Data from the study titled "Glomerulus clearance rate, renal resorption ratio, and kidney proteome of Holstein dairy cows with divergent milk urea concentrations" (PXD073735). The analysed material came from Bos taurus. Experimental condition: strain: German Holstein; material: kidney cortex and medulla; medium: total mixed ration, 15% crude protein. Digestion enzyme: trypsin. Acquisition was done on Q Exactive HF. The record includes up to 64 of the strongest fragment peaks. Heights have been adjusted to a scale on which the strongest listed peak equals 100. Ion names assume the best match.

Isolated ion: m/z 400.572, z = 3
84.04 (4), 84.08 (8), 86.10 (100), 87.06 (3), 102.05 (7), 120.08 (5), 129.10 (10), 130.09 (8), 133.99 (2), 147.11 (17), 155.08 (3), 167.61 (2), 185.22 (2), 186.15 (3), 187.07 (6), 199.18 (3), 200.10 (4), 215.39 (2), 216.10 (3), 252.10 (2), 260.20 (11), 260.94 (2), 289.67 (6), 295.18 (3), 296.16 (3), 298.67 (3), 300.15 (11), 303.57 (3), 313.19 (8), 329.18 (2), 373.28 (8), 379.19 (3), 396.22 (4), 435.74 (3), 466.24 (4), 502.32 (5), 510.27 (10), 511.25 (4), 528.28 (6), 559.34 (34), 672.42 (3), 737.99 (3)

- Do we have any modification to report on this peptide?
  Modifications to report: none.

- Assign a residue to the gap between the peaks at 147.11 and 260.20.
  The distance between the peaks is 113.09, which fits the residue mass of leucine or isoleucine (L/I), 113.08.

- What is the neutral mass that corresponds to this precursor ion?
  1198.694 Da. Working: subtract the proton mass 1.00728 from the m/z, then multiply by 3.

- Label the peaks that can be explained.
  m/z 147.11: y1 +K
m/z 260.20: y2 +L
m/z 373.28: y3 +I
m/z 502.32: y4 +E
m/z 559.34: y5 +G
m/z 200.10: b2 +QA
m/z 313.19: b3 +L
m/z 528.28: b5 +TN
m/z 129.10: y1-H2O
m/z 130.09: y1-NH3
m/z 295.18: b3-H2O
m/z 296.16: b3-NH3
m/z 396.22: b4-H2O
m/z 510.27: b5-H2O
m/z 511.25: b5-NH3
m/z 187.07: internal-GE
m/z 216.10: internal-TN
m/z 300.15: internal-IGE
m/z 329.18: internal-LTN
m/z 84.04: imm. E-H2O
m/z 84.08: imm. K-NH3
m/z 86.10: imm. L/I
m/z 87.06: imm. N
m/z 102.05: imm. E

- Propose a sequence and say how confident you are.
    QALTNIGEILK [0.99]

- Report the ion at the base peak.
  m/z 86.10 represents imm. L/I, namely the immonium ion of leucine or isoleucine.

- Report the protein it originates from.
  2-iminobutanoate/2-iminopropanoate deaminase (RIDA, Q3T114), residues 57 to 67.

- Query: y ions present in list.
  y1, y2, y3, y4 and y5.